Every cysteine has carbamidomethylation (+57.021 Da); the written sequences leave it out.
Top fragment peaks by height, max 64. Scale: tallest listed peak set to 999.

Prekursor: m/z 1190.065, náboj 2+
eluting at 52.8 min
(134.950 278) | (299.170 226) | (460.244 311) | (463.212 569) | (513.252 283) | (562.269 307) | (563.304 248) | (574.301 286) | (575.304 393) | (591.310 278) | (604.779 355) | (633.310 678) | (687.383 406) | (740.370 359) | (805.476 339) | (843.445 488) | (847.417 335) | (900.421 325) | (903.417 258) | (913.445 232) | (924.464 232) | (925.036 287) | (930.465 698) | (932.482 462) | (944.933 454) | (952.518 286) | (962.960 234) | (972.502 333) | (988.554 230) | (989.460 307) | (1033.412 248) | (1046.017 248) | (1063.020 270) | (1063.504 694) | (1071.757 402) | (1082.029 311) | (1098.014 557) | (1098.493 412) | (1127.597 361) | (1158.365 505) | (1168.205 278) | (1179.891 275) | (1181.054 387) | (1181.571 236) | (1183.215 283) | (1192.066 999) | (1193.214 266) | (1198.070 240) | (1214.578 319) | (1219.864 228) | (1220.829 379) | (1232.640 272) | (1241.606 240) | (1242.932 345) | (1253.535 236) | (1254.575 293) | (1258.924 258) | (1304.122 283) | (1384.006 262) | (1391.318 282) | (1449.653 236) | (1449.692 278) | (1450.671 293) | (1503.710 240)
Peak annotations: 463.212 -> y3 | 562.269 -> y4 | 633.310 -> y5 | 1253.535 -> y10 | 1449.653 -> y12 | 903.417 -> y16^2 | 1098.014 -> y20^2 | 574.301 -> b6 | 843.445 -> b9 | 930.465 -> b10 | 913.445 -> b10-17 | 1181.054 -> precursor-18^2 | 1181.571 -> precursor-17^2
Proposed sequence: AIAFGNPTASPVCTDIMAVCQR [highly likely, 90%]
Modified residues: only the fixed ones; Chemical formula: C100H163N29O32S3; Explained intensity: 24%; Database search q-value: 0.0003; Source protein: Ketoisovalerate oxidoreductase subunit VorA (NEF87_002421, A0ABY6HRK0); Location: 333-354; Measured neutral mass: 2378.115 Da; Stretches of unproven order: A1-I2, A3-N6, P7-A9, P11-V12, C13-M17, C20-R22

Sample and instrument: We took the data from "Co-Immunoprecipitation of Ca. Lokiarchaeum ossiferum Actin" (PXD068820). organism=Candidatus Lokiarchaeum ossiferum. The study asks which proteins interact with the archaeal actin homologue (Lokiactin) in the Asgard archaeon Candidatus Lokiarchaeum ossiferum, as part of work on actin-dependent protrusion dynamics and crawling motility. Formaldehyde-crosslinked enrichment cultures were lysed, and Lokiactin complexes were immunoprecipitated with an anti-Lokiactin antibody, with IgG beads as the negative control, in replicate pull-downs. Sample conditions: material: formaldehyde-crosslinked cell lysate; treatment: IgG beads (control); extract: immunoprecipitation, on-bead digest. The sample was digested using trypsin. Acquisition was done on timsTOF HT.